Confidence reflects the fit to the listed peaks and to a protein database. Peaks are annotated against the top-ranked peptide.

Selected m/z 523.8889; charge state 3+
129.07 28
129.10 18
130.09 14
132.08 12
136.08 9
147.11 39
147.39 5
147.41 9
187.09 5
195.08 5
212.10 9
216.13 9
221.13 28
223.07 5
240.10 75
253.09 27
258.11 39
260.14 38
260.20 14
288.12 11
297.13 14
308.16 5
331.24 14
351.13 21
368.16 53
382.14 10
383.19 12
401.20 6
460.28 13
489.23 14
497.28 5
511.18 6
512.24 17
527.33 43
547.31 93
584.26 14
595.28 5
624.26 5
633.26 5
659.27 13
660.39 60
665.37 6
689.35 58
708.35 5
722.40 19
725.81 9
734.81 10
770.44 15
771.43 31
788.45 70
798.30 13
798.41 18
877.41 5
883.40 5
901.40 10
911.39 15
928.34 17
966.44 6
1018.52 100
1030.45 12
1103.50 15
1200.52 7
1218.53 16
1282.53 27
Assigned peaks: 147.11 -> y1+, 659.27 -> y5+, 901.40 -> y7+, 1030.45 -> y8+, 584.26 -> y9++, 1282.53 -> y10+, 734.81 -> y11++, 798.30 -> b6+, 911.39 -> b7+, 129.10 -> y1-H2O+, 130.09 -> y1-NH3+, 883.40 -> y7-H2O+, 633.26 -> y10-NH3++, 725.81 -> y11-H2O++, 260.14 -> a2+, 136.08 -> immonium Y
Putative peptide: TWDHEELM(diox)EGYK
Match probability: 0.90
Elemental formula: C68H96N16O25S; Monoisotopic mass: 1568.6453 Da; Share of listed intensity explained: 19%; Stretches of unproven order: M8-Y11

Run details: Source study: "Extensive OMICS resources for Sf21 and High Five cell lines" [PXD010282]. Species listed for the study: Spodoptera frugiperda and Trichoplusia ni. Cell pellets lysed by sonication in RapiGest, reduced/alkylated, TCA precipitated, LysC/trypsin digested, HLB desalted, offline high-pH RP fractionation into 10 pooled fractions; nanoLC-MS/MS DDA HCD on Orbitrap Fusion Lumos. Conditions of this sample: strain: High Five; material: cells; extract: tryptic peptides, high pH reversed-phase prefractionated; method: MaxQuant Andromeda peak list, HCD FTMS. Proteins were proteolysed with trypsin. Processing: isotope clusters collapsed and converted to charge 1; other peaks left as measured.